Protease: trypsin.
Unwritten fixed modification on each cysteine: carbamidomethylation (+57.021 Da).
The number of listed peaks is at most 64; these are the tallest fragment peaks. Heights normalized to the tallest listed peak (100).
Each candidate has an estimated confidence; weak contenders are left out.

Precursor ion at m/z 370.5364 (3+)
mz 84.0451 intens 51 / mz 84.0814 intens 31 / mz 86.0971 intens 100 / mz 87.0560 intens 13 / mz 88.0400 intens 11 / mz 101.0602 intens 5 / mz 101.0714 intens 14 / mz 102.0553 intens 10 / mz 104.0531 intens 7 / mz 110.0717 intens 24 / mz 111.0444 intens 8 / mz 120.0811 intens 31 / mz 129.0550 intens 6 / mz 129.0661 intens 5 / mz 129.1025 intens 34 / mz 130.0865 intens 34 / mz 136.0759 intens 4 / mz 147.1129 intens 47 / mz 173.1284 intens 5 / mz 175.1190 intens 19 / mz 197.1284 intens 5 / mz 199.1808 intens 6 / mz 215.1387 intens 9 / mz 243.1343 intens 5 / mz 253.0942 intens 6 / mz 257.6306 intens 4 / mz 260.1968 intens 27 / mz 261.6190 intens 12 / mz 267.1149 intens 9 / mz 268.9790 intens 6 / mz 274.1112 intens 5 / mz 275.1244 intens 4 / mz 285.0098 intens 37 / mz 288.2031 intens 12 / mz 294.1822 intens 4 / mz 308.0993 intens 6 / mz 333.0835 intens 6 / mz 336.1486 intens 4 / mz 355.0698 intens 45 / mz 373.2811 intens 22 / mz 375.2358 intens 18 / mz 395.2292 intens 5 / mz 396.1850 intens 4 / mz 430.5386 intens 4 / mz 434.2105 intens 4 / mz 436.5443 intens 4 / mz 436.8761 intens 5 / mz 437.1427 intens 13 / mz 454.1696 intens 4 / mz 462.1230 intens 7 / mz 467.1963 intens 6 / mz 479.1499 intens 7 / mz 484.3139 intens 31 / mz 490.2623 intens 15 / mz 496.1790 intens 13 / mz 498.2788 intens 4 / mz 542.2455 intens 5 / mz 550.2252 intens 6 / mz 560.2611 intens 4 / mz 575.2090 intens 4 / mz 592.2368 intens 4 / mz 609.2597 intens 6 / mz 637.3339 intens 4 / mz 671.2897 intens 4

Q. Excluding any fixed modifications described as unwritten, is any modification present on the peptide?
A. No, none.

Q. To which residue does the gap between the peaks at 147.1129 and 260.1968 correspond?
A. The gap comes to 113.0839. The residue that fits is leucine or isoleucine (L/I), residue mass 113.0841.

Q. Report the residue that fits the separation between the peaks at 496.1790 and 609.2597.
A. The gap equals 113.0807 and corresponds to leucine or isoleucine (L/I), which has a residue mass of 113.0841.

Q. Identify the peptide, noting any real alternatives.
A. NDHEIQLLK
How sure: very strong
Other contenders: -

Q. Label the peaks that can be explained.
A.
mz,ion
86.10,immonium L/I
84.05,immonium E-H2O
147.11,y1
129.10,y1-H2O
130.09,y1-NH3
84.08,immonium K-NH3
484.31,y4-NH3
260.20,y2
110.07,immonium H
373.28,y3
101.07,immonium Q
87.06,a1
496.18,b4
88.04,immonium D
102.06,immonium E
479.15,b4-NH3
609.26,b5
592.24,b5-NH3
498.28,y8++
294.18,y7+++